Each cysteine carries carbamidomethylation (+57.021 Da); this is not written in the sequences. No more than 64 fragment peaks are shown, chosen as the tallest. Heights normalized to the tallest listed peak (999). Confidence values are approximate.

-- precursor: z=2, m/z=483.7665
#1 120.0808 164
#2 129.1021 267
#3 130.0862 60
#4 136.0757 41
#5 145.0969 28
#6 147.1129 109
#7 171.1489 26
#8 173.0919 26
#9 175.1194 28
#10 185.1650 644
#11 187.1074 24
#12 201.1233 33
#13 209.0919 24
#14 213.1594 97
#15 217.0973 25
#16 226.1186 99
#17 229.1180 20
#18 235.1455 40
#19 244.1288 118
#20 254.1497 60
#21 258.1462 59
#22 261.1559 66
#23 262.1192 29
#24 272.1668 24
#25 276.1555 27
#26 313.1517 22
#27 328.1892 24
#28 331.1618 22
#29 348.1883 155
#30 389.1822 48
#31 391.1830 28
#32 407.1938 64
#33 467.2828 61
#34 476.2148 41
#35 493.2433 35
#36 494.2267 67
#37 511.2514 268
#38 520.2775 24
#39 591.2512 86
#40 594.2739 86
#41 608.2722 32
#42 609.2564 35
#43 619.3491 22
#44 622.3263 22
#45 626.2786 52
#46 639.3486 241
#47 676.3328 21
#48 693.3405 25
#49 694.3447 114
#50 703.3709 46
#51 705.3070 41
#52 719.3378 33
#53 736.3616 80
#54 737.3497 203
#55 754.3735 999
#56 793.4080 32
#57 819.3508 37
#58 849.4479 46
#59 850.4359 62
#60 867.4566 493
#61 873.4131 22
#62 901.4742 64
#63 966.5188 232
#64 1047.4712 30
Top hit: VIDKYSNK
Match confidence: very high, 99%
Other candidates: none
PTMs: none; Calculated mass: 965.5182 Da; Precursor mass error: +0.3 ppm; Backbone bonds with an ion: 7 of 7; Observed mass: 965.518 Da
Peak identities: 129.1021 = y1-H2O+; 130.0862 = y1-NH3+; 136.0757 = Y immonium; 147.1129 = y1+; 185.1650 = a2+; 201.1233 = ID-CO internal; 213.1594 = b2+; 229.1180 = ID internal; 244.1288 = y2-NH3+; 261.1559 = y2+; 328.1892 = b3+; 331.1618 = y3-NH3+; 348.1883 = y3+; 407.1938 = DKY internal; 493.2433 = y4-H2O+; 494.2267 = y4-NH3+; 511.2514 = y4+; 520.2775 = IDKY internal; 619.3491 = b5+; 622.3263 = y5-NH3+; 639.3486 = y5+; 736.3616 = y6-H2O+; 737.3497 = y6-NH3+; 754.3735 = y6+; 849.4479 = y7-H2O+; 850.4359 = y7-NH3+; 867.4566 = y7+

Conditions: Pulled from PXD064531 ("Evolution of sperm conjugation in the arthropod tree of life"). Enzymatic digestion was performed using trypsin. The mass spectrometer used for acquisition was Orbitrap Fusion Lumos.